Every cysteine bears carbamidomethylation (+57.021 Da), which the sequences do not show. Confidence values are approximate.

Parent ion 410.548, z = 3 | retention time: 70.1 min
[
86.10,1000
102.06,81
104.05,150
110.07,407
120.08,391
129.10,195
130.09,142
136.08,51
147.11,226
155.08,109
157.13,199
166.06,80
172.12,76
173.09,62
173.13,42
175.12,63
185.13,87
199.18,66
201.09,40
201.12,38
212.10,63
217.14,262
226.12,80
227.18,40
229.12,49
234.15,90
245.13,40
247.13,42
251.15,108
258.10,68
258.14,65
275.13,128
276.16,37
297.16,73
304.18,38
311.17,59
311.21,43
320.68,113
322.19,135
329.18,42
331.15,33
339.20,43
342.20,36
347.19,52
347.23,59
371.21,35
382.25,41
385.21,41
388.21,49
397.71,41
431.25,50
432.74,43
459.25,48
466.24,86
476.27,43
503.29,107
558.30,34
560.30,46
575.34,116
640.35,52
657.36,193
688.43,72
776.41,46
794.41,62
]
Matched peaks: {"175.12": "y_1 +R", "503.29": "y_4 +SLQ", "640.35": "y_5 +H", "320.68": "y_5^2", "201.09": "b_2 +EA", "432.74": "y_7-H2O^2", "102.06": "a_1", "173.09": "a_2", "311.17": "internal SLQ-H2O", "329.18": "internal SLQ", "466.24": "internal HSLQ", "86.10": "imm L/I", "110.07": "imm H", "120.08": "imm F"}
Plausible peptides:
1) EAFELHSLQR: probable
Modifications: none | Formula: C54H84N16O17 | Calculated mass: 1228.6200 Da | Explained intensity: 39% | Backbone bonds with an ion: 4 of 9 | Protein match: Spectrin beta chain (sma-1, G5EFW3) | Neutral mass: 1228.622 Da | Residues the ladder does not order: E1-A2, F3-L5, S7-Q9

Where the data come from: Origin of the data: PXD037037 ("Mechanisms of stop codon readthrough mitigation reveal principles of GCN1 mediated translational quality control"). Species in the dataset: Caenorhabditis elegans and Homo sapiens. Protein digestion was performed with trypsin. Instrument and fragmentation method: Q Exactive HF, HCD.